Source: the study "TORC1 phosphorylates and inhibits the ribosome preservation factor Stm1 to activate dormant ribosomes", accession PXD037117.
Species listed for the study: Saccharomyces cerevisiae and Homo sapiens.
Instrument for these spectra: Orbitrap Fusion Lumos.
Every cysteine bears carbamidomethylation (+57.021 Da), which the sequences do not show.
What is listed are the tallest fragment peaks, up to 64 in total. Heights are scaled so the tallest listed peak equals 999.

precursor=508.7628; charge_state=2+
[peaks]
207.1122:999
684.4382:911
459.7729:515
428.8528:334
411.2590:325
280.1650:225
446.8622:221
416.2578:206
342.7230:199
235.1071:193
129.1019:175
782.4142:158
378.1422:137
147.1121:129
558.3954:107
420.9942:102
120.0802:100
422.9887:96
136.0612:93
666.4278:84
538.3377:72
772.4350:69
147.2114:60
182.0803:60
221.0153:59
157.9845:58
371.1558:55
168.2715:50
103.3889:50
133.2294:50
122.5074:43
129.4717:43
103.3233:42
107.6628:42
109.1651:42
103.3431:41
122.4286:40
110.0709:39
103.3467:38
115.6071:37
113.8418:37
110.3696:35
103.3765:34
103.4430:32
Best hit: SFGS(ph)GLKLK - 99%
Mods: phosphorylation on S4
Molecular formula: C43H74N11O15P
Calculated monoisotopic mass: 1015.5103 Da
Error: +0.7 ppm
Cleavages seen: 3 of 8
Precursor neutral mass: 1015.511 Da
Order taken from the database: S1-F2, G3-S4, G5-L8
Peaks accounted for:
y1: 147.1121
y5: 558.3954
y7: 782.4142
b2: 235.1071
y1-H2O: 129.1019
y7-H3PO4: 684.4382
y7-H3PO4²⁺: 342.7230
y8-H3PO4²⁺: 416.2578
b8-H3PO4: 772.4350
a2: 207.1122
precursor-H3PO4²⁺: 459.7729
imm. F: 120.0802